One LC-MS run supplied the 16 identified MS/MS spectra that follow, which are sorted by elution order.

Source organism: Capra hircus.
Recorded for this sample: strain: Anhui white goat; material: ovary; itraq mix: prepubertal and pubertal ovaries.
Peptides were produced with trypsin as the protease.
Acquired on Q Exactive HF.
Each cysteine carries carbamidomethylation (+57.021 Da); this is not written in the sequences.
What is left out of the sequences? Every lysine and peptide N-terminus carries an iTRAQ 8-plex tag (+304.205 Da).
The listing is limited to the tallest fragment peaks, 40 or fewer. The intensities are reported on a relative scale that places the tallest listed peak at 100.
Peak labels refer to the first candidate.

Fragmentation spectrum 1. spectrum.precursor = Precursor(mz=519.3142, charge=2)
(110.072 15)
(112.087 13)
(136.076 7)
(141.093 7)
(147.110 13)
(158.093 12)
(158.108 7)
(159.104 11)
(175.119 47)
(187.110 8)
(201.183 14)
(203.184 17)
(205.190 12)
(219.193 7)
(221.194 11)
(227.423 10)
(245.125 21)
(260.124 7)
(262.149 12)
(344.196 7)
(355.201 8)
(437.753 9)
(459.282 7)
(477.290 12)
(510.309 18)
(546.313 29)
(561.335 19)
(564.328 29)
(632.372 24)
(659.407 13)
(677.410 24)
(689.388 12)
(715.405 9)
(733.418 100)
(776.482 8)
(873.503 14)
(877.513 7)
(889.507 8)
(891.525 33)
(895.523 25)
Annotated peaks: 175.119 y1 +R | 262.149 y2 +S | 561.335 y5 +SLV | 632.372 y6 +A | 477.290 b2 +TA | 564.328 b3 +S | 677.410 b4 +L | 776.482 b5 +V | 158.093 y1-NH3 | 245.125 y2-NH3 | 344.196 y3-NH3 | 459.282 b2-H2O | 546.313 b3-H2O | 659.407 b4-H2O | 510.309 prec-H2O++ | 112.087 immonium R-NH3
Candidate peptides:
1. TASLVSR (98%)

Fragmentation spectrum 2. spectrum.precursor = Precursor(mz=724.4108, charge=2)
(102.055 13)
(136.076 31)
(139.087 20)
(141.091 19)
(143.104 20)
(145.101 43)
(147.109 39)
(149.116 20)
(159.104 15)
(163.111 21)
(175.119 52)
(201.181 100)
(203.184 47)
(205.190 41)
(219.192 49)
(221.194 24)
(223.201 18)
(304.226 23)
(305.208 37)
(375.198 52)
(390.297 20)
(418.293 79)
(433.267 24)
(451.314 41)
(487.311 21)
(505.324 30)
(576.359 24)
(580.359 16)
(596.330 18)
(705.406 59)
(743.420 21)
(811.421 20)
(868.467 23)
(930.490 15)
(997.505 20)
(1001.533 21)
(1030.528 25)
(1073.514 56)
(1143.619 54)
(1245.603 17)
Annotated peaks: 451.314 y1 +K | 580.359 y2 +E | 743.420 y3 +Y | 1030.528 y6 +SAE | 418.293 b1 +L | 505.324 b2 +S | 576.359 b3 +A | 705.406 b4 +E | 868.467 b5 +Y | 997.505 b6 +E | 487.311 b2-H2O | 390.297 a1 | 102.055 immonium E | 136.076 immonium Y | 305.208 cleaved tag
Candidate peptides:
1. LSAEYEK (99%)

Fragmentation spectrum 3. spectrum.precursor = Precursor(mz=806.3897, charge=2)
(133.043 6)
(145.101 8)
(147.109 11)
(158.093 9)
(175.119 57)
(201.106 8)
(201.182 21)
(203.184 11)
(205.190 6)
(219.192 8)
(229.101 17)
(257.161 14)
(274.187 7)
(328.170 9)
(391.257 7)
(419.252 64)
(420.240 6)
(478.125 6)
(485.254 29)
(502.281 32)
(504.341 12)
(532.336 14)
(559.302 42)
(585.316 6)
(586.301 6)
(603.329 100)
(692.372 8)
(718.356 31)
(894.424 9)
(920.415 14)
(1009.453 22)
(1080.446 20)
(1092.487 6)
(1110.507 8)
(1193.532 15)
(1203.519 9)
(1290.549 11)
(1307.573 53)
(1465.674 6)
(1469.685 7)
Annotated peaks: 175.119 y1 +R | 274.187 y2 +V | 502.281 y4 +PM | 603.329 y5 +T | 718.356 y6 +D | 920.415 y8 +SD | 1080.446 y9 +C | 1193.532 y10 +L | 419.252 b1 +N | 532.336 b2 +L | 692.372 b3 +C | 894.424 b5 +SD | 1009.453 b6 +D | 1110.507 b7 +T | 158.093 y1-NH3 | 257.161 y2-NH3 | 485.254 y4-NH3 | 585.316 y5-H2O | 586.301 y5-NH3 | 1092.487 b7-H2O | 391.257 a1 | 504.341 a2 | 201.106 PM-CO internal | 229.101 PM internal | 328.170 PMV internal | 478.125 CSDD internal | 133.043 immonium C(cam)
Candidate peptides:
1. NLCSDDTPMVR (99%)

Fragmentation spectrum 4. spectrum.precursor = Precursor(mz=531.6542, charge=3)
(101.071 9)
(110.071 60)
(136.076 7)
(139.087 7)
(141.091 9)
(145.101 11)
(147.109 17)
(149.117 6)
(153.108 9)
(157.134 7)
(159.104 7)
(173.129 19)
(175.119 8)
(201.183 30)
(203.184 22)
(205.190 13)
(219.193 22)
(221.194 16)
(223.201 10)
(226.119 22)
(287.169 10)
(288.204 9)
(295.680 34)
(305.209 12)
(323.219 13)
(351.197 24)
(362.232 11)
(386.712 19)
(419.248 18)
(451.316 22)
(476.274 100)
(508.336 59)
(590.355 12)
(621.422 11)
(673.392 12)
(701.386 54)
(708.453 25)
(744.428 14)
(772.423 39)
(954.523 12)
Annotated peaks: 451.316 y1 +K | 508.336 y2 +G | 621.422 y3 +I | 708.453 y4 +S | 362.232 b1 +G | 419.248 b2 +G | 476.274 b3 +G | 701.386 b5 +PQ | 772.423 b6 +A | 954.523 b8-H2O | 673.392 a5 | 744.428 a6 | 226.119 PQ internal | 101.071 immonium Q | 305.209 cleaved tag
Candidate peptides:
1. GGGPQAISIGK (99%)

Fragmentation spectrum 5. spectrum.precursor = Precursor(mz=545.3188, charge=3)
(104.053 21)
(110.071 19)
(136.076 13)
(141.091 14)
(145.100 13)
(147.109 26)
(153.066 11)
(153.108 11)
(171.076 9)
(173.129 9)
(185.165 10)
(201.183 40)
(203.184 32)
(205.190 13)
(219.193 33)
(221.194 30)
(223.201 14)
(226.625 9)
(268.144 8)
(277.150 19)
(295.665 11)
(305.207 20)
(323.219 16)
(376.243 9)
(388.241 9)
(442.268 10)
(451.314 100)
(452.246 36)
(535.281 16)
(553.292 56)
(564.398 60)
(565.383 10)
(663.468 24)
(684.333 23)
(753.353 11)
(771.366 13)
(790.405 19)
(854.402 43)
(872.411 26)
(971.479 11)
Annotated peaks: 451.314 y1 +K | 564.398 y2 +L | 663.468 y3 +V | 452.246 b1 +M(+15.99) | 553.292 b2 +T | 684.333 b3 +M | 771.366 b4 +S | 872.411 b5 +T | 971.479 b6 +V | 535.281 b2-H2O | 753.353 b4-H2O | 854.402 b5-H2O | 104.053 immonium M
Candidate peptides:
1. M(+15.99)TMSTVVLK (99%)

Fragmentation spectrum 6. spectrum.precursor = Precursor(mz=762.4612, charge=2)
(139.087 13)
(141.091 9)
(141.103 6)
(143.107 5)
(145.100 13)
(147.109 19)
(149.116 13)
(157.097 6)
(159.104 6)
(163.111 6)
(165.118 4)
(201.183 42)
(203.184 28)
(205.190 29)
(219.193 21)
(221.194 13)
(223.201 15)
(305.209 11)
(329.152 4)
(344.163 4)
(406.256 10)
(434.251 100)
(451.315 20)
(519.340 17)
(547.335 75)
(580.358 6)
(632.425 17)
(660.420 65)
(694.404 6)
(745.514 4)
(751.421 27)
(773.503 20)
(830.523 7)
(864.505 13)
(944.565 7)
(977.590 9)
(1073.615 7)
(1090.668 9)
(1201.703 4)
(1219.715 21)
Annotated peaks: 451.315 y1 +K | 580.358 y2 +E | 694.404 y3 +N | 751.421 y4 +G | 864.505 y5 +I | 977.590 y6 +L | 1090.668 y7 +L | 434.251 b1 +E | 547.335 b2 +L | 660.420 b3 +L | 773.503 b4 +I | 830.523 b5 +G | 944.565 b6 +N | 1073.615 b7 +E | 406.256 a1 | 519.340 a2 | 632.425 a3 | 305.209 cleaved tag
Candidate peptides:
1. ELLIGNEK (99%)

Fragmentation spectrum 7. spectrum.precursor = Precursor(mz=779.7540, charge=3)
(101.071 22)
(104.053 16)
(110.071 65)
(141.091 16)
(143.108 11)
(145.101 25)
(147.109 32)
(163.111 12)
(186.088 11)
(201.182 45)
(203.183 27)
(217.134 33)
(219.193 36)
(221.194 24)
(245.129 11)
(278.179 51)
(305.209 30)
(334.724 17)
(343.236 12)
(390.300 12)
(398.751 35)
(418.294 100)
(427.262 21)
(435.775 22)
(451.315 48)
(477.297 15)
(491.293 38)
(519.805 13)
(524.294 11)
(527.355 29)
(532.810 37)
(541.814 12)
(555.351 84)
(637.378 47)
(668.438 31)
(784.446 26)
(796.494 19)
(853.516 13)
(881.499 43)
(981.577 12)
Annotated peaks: 451.315 y1 +K | 637.378 y3 +GE | 784.446 y4 +F | 881.499 y5 +P | 418.294 b1 +L | 555.351 b2 +H | 278.179 b2++ | 668.438 b3 +L | 334.724 b3++ | 796.494 b4 +Q | 398.751 b4++ | 853.516 b5 +G | 427.262 b5++ | 981.577 b6 +Q | 491.293 b6++ | 541.814 b7++ +T | 532.810 b7-H2O++ | 390.300 a1 | 527.355 a2 | 186.088 QG internal | 217.134 PF-CO internal | 245.129 PF internal | 101.071 immonium Q | 104.053 immonium M | 110.071 immonium H | 305.209 cleaved tag
Candidate peptides:
1. LHLQGQTMQDPFGEK (99%)

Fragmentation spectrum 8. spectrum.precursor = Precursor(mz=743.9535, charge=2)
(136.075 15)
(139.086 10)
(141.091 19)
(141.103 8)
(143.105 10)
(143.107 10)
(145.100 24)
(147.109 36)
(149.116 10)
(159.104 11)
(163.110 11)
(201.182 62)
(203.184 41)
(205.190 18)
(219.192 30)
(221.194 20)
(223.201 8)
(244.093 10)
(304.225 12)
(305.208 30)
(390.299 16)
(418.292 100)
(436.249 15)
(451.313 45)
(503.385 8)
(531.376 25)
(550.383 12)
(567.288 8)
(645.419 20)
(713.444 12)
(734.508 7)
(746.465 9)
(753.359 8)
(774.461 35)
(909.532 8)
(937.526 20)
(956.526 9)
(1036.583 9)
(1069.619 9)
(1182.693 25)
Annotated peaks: 451.313 y1 +K | 550.383 y2 +V | 713.444 y3 +Y | 956.526 y5 +NE | 1069.619 y6 +I | 418.292 b1 +L | 531.376 b2 +I | 645.419 b3 +N | 774.461 b4 +E | 937.526 b5 +Y | 1036.583 b6 +V | 390.299 a1 | 503.385 a2 | 746.465 a4 | 909.532 a5 | 136.075 immonium Y | 305.208 cleaved tag
Candidate peptides:
1. LINEYVK (99%)

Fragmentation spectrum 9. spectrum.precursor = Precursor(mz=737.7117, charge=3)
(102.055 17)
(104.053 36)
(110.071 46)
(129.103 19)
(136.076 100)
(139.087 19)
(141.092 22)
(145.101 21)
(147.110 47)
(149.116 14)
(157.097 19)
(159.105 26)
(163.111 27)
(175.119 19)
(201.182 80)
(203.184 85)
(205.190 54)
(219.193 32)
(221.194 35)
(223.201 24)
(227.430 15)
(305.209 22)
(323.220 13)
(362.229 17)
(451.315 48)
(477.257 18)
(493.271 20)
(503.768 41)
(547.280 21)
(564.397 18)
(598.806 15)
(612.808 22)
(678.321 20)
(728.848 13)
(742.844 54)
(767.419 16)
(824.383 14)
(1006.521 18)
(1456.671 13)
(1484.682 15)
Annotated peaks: 451.315 y1 +K | 564.397 y2 +L | 362.229 b1 +G | 493.271 b2 +M | 1006.521 b6 | 503.768 b6++ | 547.280 b7++ +S | 612.808 b8++ +M | 678.321 b9++ +M | 1484.682 b10 +E | 742.844 b10++ | 824.383 b11++ +Y | 1456.671 a10 | 102.055 immonium E | 104.053 immonium M | 136.076 immonium Y | 305.209 cleaved tag
Candidate peptides:
1. GMLREDSMMEYLK (99%)

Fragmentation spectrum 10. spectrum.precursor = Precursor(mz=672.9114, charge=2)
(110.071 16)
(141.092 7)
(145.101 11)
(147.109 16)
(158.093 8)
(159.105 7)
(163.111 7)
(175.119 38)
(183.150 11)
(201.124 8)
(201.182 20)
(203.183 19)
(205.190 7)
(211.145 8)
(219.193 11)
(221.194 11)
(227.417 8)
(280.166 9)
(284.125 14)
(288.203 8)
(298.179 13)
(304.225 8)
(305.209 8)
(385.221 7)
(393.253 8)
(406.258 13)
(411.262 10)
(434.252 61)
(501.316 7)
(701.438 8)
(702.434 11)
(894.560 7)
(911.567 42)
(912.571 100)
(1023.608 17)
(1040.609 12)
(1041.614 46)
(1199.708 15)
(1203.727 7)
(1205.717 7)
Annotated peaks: 175.119 y1 +R | 288.203 y2 +L | 501.316 y4 +VN | 701.438 y6 +SL | 911.567 y8 +PL | 434.252 b1 +E | 158.093 y1-NH3 | 385.221 y3-NH3 | 406.258 a1 | 280.166 PLS-H2O internal | 298.179 PLS internal | 411.262 PLSL internal
Candidate peptides:
1. EPLSLVNLR (99%)

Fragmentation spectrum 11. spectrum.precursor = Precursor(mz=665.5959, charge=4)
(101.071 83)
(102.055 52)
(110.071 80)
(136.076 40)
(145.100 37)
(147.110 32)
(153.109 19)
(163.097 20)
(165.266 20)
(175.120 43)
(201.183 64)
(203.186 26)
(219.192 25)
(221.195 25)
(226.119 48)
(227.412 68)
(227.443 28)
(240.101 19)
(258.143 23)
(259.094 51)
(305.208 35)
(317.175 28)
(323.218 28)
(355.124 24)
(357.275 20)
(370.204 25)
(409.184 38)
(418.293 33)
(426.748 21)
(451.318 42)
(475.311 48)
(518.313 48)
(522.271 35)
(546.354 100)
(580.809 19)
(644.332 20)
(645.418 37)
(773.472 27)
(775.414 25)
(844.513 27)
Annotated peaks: 175.120 y1 +R | 518.313 y4 +PVF | 418.293 b1 +I | 475.311 b2 +G | 546.354 b3 +A | 645.418 b4 +V | 773.472 b5 +Q | 844.513 b6 +A | 370.204 AVQA internal | 101.071 immonium Q | 102.055 immonium E | 305.208 cleaved tag
Candidate peptides:
1. IGAVQALDQPQEDSEQQPVFR (90%)

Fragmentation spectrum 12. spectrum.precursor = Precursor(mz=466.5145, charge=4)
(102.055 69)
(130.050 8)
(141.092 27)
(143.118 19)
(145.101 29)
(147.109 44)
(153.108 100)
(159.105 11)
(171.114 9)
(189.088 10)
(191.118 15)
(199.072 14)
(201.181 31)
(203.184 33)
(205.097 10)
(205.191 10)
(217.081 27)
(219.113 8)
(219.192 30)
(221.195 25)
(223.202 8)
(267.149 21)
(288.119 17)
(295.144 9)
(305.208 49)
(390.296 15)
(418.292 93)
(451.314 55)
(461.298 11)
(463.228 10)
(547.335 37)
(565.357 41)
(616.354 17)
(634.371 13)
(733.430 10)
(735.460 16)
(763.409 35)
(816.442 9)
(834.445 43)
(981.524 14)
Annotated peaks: 451.314 y1 +K | 565.357 y2 +N | 735.460 y4 +GL | 418.292 b1 +I | 547.335 b2 +E | 634.371 b3 +S | 763.409 b4 +E | 834.445 b5 +A | 981.524 b6 +F | 616.354 b3-H2O | 816.442 b5-H2O | 390.296 a1 | 288.119 SEA internal | 102.055 immonium E | 305.208 cleaved tag
Candidate peptides:
1. IESEAFFGLNK (99%)

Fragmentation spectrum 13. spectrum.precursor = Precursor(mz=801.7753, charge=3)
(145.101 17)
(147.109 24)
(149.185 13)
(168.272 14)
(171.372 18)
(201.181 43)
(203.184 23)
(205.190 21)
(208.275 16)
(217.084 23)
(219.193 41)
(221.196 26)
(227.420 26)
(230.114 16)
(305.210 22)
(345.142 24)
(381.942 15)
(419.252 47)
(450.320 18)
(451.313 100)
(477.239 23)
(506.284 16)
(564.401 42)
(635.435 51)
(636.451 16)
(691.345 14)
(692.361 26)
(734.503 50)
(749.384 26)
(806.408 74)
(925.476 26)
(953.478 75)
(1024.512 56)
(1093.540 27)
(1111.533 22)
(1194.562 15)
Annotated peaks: 451.313 y1 +K | 564.401 y2 +L | 635.435 y3 +A | 734.503 y4 +V | 419.252 b1 +N | 506.284 b2 +S | 692.361 b3 +W | 749.384 b4 +G | 806.408 b5 +G | 953.478 b6 +F | 1024.512 b7 +A | 1111.533 b8 +S | 1093.540 b8-H2O | 1194.562 b9-H2O | 925.476 a6 | 230.114 TQ internal | 305.210 cleaved tag
Candidate peptides:
1. NSWGGFASTQDTIVALK (99%)

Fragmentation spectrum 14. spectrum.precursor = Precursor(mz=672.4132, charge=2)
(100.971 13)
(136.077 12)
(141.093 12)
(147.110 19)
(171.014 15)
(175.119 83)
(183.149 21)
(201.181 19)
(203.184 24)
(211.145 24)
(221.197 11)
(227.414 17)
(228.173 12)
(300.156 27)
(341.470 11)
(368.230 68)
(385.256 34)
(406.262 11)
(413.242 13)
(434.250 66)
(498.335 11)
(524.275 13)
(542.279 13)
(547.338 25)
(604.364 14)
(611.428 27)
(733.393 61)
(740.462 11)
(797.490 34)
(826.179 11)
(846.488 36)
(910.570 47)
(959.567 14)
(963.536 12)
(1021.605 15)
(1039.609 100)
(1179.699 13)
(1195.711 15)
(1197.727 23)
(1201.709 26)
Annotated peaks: 175.119 y1 +R | 385.256 y3 +PL | 498.335 y4 +L | 611.428 y5 +L | 740.462 y6 +E | 797.490 y7 +G | 910.570 y8 +L | 434.250 b1 +E | 547.338 b2 +L | 604.364 b3 +G | 733.393 b4 +E | 846.488 b5 +L | 959.567 b6 +L | 368.230 y3-NH3 | 406.262 a1 | 183.149 LP-CO internal | 211.145 LP internal | 300.156 LGE internal
Candidate peptides:
1. ELGELLPLR (99%)

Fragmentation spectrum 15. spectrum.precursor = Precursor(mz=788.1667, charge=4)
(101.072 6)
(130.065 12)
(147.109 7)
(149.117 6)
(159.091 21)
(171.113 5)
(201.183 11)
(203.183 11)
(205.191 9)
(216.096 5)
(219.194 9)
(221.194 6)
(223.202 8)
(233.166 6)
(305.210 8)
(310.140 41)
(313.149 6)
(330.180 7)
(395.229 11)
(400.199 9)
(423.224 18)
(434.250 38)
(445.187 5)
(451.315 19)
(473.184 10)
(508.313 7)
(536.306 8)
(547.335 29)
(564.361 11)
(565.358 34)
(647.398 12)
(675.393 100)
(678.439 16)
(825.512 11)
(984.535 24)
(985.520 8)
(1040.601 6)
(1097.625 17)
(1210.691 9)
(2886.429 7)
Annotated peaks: 451.315 y1 +K | 565.358 y2 +N | 678.439 y3 +L | 825.512 y4 +F | 1040.601 y6 +SQ | 434.250 b1 +E | 547.335 b2 +L | 675.393 b3 +Q | 984.535 b6 +PPD | 1097.625 b7 +L | 1210.691 b8 +L | 647.398 a3 | 216.096 SQ internal | 310.140 PPD internal | 313.149 PTGG internal | 423.224 PPDL internal | 536.306 PPDLL internal | 101.072 immonium Q | 159.091 immonium W | 305.210 cleaved tag
Candidate peptides:
1. ELQPPDLLPTGGCPSGWSQFLNK (99%)

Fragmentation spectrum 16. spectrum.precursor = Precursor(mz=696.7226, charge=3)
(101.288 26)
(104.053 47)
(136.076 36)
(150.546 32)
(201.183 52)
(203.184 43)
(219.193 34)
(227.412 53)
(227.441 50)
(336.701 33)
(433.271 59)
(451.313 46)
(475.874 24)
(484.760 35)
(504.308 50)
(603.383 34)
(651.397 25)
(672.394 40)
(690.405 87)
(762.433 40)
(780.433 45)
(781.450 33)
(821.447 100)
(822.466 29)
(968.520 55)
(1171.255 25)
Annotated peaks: 451.313 y1 +K | 651.397 y3 +EA | 780.433 y4 +E | 433.271 b1 +Q | 504.308 b2 +A | 603.383 b3 +V | 690.405 b4 +S | 821.447 b5 +M | 968.520 b6 +F | 762.433 y4-H2O | 672.394 b4-H2O | 104.053 immonium M
Candidate peptides:
1. QAVSMFLGAVEEAK (99%)